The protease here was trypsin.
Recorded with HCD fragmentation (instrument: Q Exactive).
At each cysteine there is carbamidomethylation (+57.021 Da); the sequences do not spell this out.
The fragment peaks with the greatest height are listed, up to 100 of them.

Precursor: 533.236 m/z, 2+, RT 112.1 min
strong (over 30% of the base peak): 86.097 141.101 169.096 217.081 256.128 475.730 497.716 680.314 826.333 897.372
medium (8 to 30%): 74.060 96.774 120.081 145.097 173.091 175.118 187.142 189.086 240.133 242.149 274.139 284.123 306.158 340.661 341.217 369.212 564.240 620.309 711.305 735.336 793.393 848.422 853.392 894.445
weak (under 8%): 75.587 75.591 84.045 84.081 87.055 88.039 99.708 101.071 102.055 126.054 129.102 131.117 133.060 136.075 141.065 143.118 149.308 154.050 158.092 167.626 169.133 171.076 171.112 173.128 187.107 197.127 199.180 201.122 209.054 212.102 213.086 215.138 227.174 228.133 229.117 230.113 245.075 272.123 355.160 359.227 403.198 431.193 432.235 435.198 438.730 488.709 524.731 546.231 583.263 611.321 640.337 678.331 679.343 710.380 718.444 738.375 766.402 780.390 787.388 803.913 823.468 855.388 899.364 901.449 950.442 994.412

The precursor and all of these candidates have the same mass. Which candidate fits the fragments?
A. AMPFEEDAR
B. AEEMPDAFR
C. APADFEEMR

It is C, APADFEEMR.

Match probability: 0.99
Ions assigned:
84.045 → imm E-H2O
88.039 → imm D
102.055 → imm E
120.081 → imm F
141.101 → a(2)
158.092 → y(1)-NH3
169.096 → b(2)
175.118 → y(1)
240.133 → b(3)
284.123 → internal PAD
306.158 → y(2)
355.160 → b(4)
431.193 → internal PADF
435.198 → y(3)
488.709 → y(8)-H2O^2+
497.716 → y(8)^2+
546.231 → y(4)-H2O
564.240 → y(4)
711.305 → y(5)
826.333 → y(6)
897.372 → y(7)
994.412 → y(8)